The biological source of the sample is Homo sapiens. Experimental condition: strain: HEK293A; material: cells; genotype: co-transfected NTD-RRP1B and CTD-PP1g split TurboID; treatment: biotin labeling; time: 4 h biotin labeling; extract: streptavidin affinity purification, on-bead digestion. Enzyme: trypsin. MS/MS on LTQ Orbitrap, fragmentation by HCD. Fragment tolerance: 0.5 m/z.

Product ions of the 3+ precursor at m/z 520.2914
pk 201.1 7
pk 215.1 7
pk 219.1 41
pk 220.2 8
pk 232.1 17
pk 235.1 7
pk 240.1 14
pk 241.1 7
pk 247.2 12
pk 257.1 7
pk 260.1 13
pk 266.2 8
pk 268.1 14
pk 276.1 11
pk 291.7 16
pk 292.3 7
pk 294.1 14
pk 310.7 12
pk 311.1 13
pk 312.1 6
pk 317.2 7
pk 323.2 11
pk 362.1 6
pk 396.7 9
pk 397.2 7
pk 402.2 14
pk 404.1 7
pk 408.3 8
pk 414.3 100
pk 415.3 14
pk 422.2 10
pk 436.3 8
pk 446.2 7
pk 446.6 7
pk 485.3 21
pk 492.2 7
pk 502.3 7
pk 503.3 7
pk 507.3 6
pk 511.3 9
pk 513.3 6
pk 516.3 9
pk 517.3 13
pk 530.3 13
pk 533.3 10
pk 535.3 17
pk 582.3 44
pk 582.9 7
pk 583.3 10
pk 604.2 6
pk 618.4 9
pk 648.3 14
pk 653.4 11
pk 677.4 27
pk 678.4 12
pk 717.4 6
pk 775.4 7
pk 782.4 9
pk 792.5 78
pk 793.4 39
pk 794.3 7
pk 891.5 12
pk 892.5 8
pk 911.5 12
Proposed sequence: (+27.99)-HQKIIEEAPAPGIK [85%]
Modified residues: formylation on the N-terminus; Bond coverage: 11 of 13; Source protein: Methylcrotonoyl-CoA carboxylase subunit alpha, mitochondrial (MCCC1, Q96RQ3); Position in protein: 282-295; Measured neutral mass: 1557.852 Da; Order not shown by the fragments: H1-Q2, I13-K14
Ions assigned:
ion	m/z
y2	260.1
a2	266.2
b4^2	268.1
b2-H2O	276.1
y6^2	291.7
b2	294.1
y3	317.2
y4-NH3	397.2
b3-H2O	404.1
y4	414.3
y4 M+1	415.3
b3	422.2
y5	485.3
a4	507.3
b4-H2O	517.3
b4	535.3
y6	582.3
b5	648.3
y7	653.4
y8	782.4
y9	911.5